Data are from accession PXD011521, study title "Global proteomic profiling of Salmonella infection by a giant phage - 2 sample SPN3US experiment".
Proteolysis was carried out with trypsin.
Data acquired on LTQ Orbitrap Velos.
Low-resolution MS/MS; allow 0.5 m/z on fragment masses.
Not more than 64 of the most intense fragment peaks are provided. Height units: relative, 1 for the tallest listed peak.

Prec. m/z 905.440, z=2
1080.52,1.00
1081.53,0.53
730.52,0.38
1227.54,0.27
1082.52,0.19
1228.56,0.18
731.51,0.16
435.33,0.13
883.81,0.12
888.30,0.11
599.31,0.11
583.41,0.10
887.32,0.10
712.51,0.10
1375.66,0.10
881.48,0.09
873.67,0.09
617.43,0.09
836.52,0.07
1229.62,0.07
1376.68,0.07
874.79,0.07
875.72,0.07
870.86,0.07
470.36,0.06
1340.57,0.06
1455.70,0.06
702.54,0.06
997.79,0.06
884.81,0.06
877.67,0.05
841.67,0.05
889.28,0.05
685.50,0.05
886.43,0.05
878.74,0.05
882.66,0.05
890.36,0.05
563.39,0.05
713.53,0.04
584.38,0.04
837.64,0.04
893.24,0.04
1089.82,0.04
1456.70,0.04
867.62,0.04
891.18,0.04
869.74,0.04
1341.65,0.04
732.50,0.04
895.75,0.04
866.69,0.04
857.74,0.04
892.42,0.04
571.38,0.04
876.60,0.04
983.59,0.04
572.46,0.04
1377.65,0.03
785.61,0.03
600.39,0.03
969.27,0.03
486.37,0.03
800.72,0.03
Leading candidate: GALLDLFPM[Oxidation]GSEQPYR (99%)
Share of listed intensity explained: 58%
Measured neutral mass: 1808.865 Da
Order taken from the database: G1-A2, L3-D5, G10-E12, P14-R16
Marked peaks: 435.33 y_3; 563.39 y_4; 836.52 y_7; 983.59 y_8; 1080.52 y_9; 1227.54 y_10; 841.67 y_14 2+; 470.36 b_5; 583.41 b_6; 730.52 b_7; 1375.66 b_13; 712.51 b_7-H2O; 702.54 a_7; 584.38 b_6 isotope; 713.53 b_7-H2O isotope; 731.51 b_7 isotope; 837.64 y_7 isotope; 1081.53 y_9 isotope; 1228.56 y_10 isotope; 1376.68 b_13 isotope